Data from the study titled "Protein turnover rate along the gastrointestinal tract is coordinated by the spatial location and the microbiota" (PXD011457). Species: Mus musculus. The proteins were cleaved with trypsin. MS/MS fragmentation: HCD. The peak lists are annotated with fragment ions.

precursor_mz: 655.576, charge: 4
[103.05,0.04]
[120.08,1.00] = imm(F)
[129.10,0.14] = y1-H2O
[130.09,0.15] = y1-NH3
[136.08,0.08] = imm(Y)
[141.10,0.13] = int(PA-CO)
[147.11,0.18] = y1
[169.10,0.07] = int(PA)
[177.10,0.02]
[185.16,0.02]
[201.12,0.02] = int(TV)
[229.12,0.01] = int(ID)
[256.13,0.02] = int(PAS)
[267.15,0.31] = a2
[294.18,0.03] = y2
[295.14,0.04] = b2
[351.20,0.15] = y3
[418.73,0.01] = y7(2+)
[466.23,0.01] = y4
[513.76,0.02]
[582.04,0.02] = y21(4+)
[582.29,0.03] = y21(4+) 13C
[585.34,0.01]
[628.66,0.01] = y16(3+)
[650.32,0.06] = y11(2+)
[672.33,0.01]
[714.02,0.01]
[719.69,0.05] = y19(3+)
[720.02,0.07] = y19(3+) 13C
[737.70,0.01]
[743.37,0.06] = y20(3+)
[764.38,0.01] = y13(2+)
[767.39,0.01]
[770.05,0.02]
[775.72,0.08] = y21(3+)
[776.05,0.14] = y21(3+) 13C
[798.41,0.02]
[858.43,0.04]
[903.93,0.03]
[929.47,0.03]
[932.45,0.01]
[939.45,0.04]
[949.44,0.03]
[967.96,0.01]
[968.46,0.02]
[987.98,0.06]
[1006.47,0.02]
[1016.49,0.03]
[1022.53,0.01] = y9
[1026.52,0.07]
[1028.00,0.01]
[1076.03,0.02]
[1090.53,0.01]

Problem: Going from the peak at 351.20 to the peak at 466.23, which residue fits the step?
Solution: The gap equals 115.03 and corresponds to aspartate (D), which has a residue mass of 115.03.

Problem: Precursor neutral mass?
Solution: It is 2618.275 Da, since (m/z − 1.00728) × 4 gives that value.

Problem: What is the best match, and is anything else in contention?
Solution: FFPASADRTVIDYNGERTLDGFK
Match probability: 99%